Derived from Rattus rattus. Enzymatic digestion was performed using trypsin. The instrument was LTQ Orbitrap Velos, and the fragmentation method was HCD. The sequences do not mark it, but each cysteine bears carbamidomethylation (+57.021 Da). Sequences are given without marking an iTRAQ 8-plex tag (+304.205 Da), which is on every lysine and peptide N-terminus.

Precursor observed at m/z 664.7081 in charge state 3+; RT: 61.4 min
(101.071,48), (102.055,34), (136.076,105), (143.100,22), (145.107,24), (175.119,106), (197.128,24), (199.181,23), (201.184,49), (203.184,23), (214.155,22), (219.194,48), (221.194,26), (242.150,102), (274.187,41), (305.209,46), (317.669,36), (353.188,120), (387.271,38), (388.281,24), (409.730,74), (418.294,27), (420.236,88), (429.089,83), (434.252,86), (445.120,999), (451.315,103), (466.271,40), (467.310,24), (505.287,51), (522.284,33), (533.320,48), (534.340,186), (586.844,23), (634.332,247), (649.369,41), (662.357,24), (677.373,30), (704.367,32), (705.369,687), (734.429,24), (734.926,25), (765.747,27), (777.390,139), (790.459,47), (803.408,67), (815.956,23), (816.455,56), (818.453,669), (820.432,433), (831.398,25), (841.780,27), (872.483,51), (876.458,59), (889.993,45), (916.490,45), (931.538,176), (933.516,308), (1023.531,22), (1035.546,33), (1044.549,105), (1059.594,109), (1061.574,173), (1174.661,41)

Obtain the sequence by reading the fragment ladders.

The precursor ion at m/z 664.7081 carries charge 3+, so its neutral mass is 1991.102 Da.

y-ion series, C-terminus onward, starting at 19.018 (water plus a proton):
y1 175.119: +156.101 = R
y2 274.187: +99.068 = V
y3 387.271: +113.084 = L/I
y4 534.340: +147.069 = F
y5 649.369: +115.029 = D
y7 820.432: +171.063 = a gap consistent with G + N
y8 933.516: +113.084 = L/I
y9 1061.574: +128.058 = Q
y10 1174.661: +113.087 = L/I
From the last y ion up to MH+: 817.45 = an open gap

b series read N-terminus first; origin at a proton (1.007):
b1 434.252: +433.245 = E with the terminal +304.21
b2 505.287: +71.035 = A
b3 634.332: +129.045 = E
b4 705.369: +71.037 = A
b5 818.453: +113.084 = L/I
b6 931.538: +113.085 = L/I
b7 1059.594: +128.056 = Q

These steps get as far as EAEALLQL<gap 171.063>DFLVR, leaving the gaps open. Each L may be isoleucine.

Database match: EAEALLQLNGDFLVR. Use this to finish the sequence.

The gap of 171.063 is NG, calculated 171.064.
Total: 1991.099 Da calculated, 1991.102 Da from the precursor.

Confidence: 99%
Interpreted peaks:
imm(Q)	101.071
imm(E)	102.055
y1	175.119
internal LQ-CO	214.155
internal LQ	242.150
y2	274.187
cleaved tag	305.209
y3	387.271
b1	434.252
b2	505.287
y9-H2O^2	522.284
y4	534.340
b3	634.332
y5	649.369
a4	677.373
b4	705.369
a5	790.459
y7-NH3	803.408
b5	818.453
y7	820.432
y8-NH3	916.490
b6	931.538
y8	933.516
y9-NH3	1044.549
b7	1059.594
y9	1061.574
y10	1174.661